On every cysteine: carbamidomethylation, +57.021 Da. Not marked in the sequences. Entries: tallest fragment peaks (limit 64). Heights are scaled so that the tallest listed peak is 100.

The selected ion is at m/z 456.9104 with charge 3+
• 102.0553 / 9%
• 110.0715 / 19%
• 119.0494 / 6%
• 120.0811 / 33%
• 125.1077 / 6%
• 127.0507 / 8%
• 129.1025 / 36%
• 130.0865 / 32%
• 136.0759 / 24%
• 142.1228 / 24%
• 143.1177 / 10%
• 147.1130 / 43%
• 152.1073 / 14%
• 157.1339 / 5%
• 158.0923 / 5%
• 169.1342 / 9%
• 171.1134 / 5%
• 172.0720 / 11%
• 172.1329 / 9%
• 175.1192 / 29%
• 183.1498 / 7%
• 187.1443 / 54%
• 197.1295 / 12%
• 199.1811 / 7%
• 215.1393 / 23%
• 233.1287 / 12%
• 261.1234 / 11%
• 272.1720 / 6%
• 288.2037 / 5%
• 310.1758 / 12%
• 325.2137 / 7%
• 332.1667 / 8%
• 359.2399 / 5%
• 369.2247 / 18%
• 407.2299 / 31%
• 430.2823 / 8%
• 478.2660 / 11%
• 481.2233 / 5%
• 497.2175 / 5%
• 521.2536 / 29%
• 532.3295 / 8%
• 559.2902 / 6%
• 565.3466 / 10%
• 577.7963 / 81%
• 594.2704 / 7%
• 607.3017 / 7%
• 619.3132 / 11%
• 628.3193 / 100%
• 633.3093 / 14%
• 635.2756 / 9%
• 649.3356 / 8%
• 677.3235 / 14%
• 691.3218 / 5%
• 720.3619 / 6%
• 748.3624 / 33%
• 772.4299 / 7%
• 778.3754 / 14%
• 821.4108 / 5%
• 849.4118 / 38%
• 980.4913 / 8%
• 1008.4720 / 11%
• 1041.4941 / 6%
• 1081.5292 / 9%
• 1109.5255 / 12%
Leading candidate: LTLYRDEAPYK
Confidence in the match: near certain
Modifications: none
Molecular formula: C63H97N15O19
Calculated monoisotopic mass: 1367.7085 Da
Share of listed intensity explained: 51%
Backbone bonds with an ion: 7 of 10
Protein: Multiple PDZ domain protein (MPDZ, O75970)
Location: 1706-1716
Taxon: Homo sapiens
Observed mass: 1367.709 Da
Residues the ladder does not order: Y4-E7
Annotated peaks: 628.3193 (y10++), 577.7963 (y9++), 187.1443 (a2+), 147.1130 (y1+), 129.1025 (y1-H2O+), 130.0865 (y1-NH3+), 407.2299 (y3+), 521.2536 (y8++), 136.0759 (imm(Y)), 215.1393 (b2+), 233.1287 (int(PY-CO)), 310.1758 (y2+), 197.1295 (b2-H2O+), 478.2660 (y4+), 619.3132 (y10-H2O++), 261.1234 (int(PY)), 102.0553 (imm(E)), 1041.4941 (y8+)

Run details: Organism of origin: Homo sapiens. Recorded for this sample: method: Q Exactive, LC-MS/MS. Protease: trypsin. Fragmentation was done with HCD.